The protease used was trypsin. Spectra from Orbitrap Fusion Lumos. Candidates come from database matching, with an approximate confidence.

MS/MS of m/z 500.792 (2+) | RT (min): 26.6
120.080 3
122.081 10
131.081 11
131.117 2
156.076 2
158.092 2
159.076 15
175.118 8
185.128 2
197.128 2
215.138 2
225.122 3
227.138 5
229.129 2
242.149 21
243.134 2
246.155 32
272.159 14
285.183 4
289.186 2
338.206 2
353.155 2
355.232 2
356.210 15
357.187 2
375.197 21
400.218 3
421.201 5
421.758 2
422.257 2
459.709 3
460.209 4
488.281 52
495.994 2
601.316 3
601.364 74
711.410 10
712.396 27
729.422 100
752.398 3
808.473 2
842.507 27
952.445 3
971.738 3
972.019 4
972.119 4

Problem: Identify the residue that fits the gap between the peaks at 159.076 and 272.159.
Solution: Gap of 113.083 observed, consistent with residue mass 113.084 for leucine or isoleucine (L/I).

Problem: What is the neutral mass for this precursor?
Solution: Applying (m/z − 1.00728) × 2 yields 999.569 Da.

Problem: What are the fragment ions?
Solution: [(175.118, "y(1)"), (246.155, "y(2)"), (375.197, "y(3)"), (488.281, "y(4)"), (601.364, "y(5)"), (729.422, "y(6)"), (842.507, "y(7)"), (421.758, "y(7)++"), (159.076, "b(2)"), (272.159, "b(3)"), (400.218, "b(4)"), (158.092, "y(1)-NH3"), (229.129, "y(2)-NH3"), (357.187, "y(3)-H2O"), (711.410, "y(6)-H2O"), (712.396, "y(6)-NH3"), (356.210, "y(6)-H2O++"), (131.081, "a(2)"), (185.128, "AI internal"), (215.138, "LE-CO internal"), (225.122, "LE-H2O internal"), (242.149, "IQ internal"), (243.134, "LE internal"), (355.232, "IQL internal")]

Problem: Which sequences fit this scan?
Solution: SAIQLLEAR [99%]